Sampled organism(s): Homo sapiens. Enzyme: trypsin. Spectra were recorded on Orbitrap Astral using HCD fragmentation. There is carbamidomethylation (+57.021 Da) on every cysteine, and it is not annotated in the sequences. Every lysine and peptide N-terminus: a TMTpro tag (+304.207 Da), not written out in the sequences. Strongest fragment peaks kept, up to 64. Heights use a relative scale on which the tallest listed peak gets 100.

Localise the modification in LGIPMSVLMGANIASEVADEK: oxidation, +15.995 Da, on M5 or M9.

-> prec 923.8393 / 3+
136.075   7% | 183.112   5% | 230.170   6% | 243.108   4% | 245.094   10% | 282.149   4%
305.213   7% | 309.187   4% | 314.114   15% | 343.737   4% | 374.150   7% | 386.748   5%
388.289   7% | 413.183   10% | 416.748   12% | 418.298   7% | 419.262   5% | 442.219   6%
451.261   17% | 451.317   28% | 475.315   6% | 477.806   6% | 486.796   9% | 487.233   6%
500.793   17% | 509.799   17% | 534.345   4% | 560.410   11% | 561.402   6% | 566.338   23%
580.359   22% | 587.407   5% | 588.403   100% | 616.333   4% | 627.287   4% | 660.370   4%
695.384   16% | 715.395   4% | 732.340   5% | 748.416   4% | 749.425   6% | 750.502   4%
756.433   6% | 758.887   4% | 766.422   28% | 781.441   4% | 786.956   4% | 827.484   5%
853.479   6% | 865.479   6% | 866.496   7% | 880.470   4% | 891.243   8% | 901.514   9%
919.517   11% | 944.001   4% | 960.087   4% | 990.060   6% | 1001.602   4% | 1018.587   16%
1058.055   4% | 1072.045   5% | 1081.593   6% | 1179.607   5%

LGIPM[Oxidation]SVLMGANIASEVADEK, modified at M5. Putting the modification on M5 matches b6 at 919.517 and b7 at 1018.587; putting it on M9 does not.

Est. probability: 99%
Interpreted peaks:
451.317: y1
580.359: y2
695.384: y3
766.422: y4
418.298: b1
475.315: b2
588.403: b3
919.517: b6
1018.587: b7
748.416: y4-18
901.514: b6-18
560.410: a3
243.108: int(GAN)
245.094: int(PM[Oxidation])
305.213: tag ion